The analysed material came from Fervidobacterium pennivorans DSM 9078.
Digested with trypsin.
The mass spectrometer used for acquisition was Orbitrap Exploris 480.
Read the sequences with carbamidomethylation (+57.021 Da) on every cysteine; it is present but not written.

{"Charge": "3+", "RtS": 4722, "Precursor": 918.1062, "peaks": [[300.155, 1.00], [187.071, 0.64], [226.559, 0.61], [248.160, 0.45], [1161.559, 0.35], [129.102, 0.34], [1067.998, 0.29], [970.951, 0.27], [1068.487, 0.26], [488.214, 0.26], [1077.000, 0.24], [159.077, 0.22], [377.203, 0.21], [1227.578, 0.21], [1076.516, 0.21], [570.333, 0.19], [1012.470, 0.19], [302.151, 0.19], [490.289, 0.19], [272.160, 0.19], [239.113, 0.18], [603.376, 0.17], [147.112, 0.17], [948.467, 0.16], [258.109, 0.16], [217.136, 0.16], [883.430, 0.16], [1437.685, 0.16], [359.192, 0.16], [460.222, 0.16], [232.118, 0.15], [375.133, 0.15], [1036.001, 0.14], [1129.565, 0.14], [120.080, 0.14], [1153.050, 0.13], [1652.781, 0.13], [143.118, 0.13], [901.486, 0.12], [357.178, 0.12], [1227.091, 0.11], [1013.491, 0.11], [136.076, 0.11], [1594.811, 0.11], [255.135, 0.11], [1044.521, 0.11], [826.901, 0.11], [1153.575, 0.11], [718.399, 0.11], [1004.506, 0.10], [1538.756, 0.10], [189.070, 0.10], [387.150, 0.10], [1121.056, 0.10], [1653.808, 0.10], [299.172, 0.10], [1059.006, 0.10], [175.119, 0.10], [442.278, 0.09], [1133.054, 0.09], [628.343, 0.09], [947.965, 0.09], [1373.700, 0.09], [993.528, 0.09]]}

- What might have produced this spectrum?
  DAIMGIQEELNTSNNEM(ox)KDLLETK, probability 99%

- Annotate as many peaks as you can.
    129.10 y1-H2O
  147.11 y1
  159.08 a2
  187.07 b2
  189.07 int(MG)
  248.16 y2
  258.11 int(QE)
  272.16 a3
  299.17 int(GIQ)
  300.16 b3
  302.15 int(IMG)
  357.18 int(ELN)
  359.19 y3-H2O
  377.20 y3
  387.15 int(QEE)
  460.22 a5
  488.21 b5
  490.29 y4
  603.38 y5
  718.40 y6
  826.90 y14 2+
  883.43 y15 2+
  947.97 y16 2+
  948.47 y16 2+ isotope
  993.53 y8
  1012.47 y17 2+
  1068.00 y18-NH3 2+
  1076.52 y18 2+
  1129.57 y20-CH4SO 2+
  1133.05 y19 2+
  1153.05 y20-NH3 2+
  1161.56 y20 2+
  1227.09 y21 2+
  1373.70 y12-CH4SO
  1437.69 y12
  1538.76 y13
  1652.78 y14

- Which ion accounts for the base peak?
  m/z 300.155 is assigned as b3, that is, the first 3 residues (DAI), charge 1+.

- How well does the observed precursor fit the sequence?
  Taking 918.1054 as the calculated m/z, the error equals +0.9 ppm.

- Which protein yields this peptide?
  S-layer protein (Ferpe_1923, H9UEM9), residues 228 to 251.